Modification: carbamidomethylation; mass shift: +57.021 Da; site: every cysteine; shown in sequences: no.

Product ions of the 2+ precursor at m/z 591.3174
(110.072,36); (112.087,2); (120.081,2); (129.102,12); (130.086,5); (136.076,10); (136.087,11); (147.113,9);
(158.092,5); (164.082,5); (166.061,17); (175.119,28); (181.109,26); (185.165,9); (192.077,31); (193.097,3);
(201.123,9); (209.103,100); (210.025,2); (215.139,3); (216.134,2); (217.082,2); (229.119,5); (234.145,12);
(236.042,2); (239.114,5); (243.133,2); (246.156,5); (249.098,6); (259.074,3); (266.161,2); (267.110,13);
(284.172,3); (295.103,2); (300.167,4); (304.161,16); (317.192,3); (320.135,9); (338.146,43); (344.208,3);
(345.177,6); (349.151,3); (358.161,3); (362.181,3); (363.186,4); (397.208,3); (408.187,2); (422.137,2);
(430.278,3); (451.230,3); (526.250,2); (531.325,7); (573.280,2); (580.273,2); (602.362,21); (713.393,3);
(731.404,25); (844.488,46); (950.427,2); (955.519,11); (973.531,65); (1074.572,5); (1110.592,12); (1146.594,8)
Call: AHELEATLAAR
Match probability: 99%
Other possibilities: n/a
Mods: none; Calculated mass: 1180.6200 Da; Precursor mass error: +0.2 ppm; Cleavages seen: 10 of 10; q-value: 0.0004; Protein: LOW QUALITY PROTEIN: hamartin (LOC118270904, A0A9R0DRW6); Position in protein: 778-788; Organism: Spodoptera frugiperda; Precursor neutral mass: 1180.620 Da; Order not shown by the fragments: none
Fragment annotation: y1+ at 175.119; y2+ at 246.156; y3+ at 317.192; y4+ at 430.278; y5+ at 531.325; y6+ at 602.362; y7+ at 731.404; y8+ at 844.488; y9+ at 973.531; y10+ at 1110.592; b2+ at 209.103; b3+ at 338.146; b4+ at 451.230; b5+ at 580.273; y1-NH3+ at 158.092; y3-NH3+ at 300.167; y7-H2O+ at 713.393; y9-H2O+ at 955.519; b3-H2O+ at 320.135; a2+ at 181.109; int. TL at 215.139; int. HE-CO at 239.114; int. EL at 243.133; int. HE-H2O at 249.098; int. HE at 267.110; H immonium at 110.072; R-NH3 immonium at 112.087

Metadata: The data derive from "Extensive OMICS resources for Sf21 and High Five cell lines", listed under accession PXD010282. The study's record names Spodoptera frugiperda and Trichoplusia ni. The sample: strain: Sf21; material: cells; extract: tryptic peptides, high pH reversed-phase prefractionated; method: MaxQuant Andromeda peak list, HCD FTMS. Protease for the digest: trypsin. Charge deconvolution was applied to those fragments whose charge was readable.